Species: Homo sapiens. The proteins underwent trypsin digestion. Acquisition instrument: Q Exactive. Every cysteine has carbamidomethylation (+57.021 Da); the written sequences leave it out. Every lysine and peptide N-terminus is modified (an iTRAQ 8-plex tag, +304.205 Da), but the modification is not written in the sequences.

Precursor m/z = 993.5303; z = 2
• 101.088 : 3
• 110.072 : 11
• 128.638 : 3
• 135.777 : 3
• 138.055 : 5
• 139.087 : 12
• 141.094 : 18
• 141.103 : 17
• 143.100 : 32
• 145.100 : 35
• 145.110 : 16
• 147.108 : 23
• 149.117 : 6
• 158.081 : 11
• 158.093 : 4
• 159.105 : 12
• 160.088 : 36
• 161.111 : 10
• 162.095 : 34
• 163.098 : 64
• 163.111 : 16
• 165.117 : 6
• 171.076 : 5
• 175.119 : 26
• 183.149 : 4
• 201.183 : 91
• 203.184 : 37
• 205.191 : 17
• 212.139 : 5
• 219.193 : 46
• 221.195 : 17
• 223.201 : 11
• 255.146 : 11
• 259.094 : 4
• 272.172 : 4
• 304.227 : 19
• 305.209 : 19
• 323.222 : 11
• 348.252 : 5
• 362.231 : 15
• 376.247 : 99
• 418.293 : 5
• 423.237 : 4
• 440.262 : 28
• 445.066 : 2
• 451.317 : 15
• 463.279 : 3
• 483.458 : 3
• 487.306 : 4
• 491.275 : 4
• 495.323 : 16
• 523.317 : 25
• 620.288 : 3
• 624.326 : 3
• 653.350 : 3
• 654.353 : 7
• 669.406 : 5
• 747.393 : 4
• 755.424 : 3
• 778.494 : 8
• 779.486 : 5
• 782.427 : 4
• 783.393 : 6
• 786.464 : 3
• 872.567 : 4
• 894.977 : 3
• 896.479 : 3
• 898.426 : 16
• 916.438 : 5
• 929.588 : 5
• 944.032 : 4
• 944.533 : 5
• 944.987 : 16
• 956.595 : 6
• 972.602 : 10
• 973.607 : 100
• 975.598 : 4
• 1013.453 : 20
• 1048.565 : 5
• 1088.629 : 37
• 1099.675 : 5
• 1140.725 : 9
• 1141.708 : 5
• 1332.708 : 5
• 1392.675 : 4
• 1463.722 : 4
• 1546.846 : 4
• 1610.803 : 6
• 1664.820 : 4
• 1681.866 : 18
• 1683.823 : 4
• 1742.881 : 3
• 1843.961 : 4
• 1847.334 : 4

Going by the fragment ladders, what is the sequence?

The precursor, m/z 993.5303 with charge state 2+, has neutral mass 1985.046 Da.

y ions, from the C-terminus, starting at water plus a proton (19.018):
y1 175.119: +156.101 = R
y2 272.172: +97.053 = P
y4 440.262: +168.090 = possibly A + P (order not shown)
y5 872.567: +432.305 = K(+304.21)
y6 973.607: +101.040 = T
y7 1088.629: +115.022 = tentatively D
y9 1332.708: +244.079 = possibly D + E, or M(+15.99) + P (order not shown)
y11 1610.803: +278.095 = possibly D + Y, or F + M, or M + M(+15.99) (order not shown)
End of the y ladder to MH+: 375.25 = A with the terminal +304.21

b series, N-terminal residue first, counted from a proton (1.007):
b1 376.247: +375.240 = A with the terminal +304.21
b2 523.317: +147.070 = F
b3 654.353: +131.036 = M
b4 783.393: +129.040 = E
b5 898.426: +115.033 = D
b6 1013.453: +115.027 = tentatively D

These steps get as far as AFMED[gap 115.027]TK[gap 168.090]PR, leaving the gaps open.

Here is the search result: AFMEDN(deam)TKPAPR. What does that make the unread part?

115.027 Da is N(deam), whose residues add up to 115.027.
168.090 Da is PA, whose residues add up to 168.090.
The peptide's calculated mass is 1985.050 Da.

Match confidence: confident
Marked peaks:
  175.12 y1
  272.17 y2
  440.26 y4
  872.57 y5
  973.61 y6
  487.31 y6²⁺
  1088.63 y7
  1332.71 y9
  1463.72 y10
  1610.80 y11
  376.25 b1
  523.32 b2
  654.35 b3
  783.39 b4
  898.43 b5
  1013.45 b6
  158.09 y1-NH3
  255.15 y2-NH3
  423.24 y4-NH3
  956.60 y6-NH3
  348.25 a1
  495.32 a2
  305.21 cleaved tag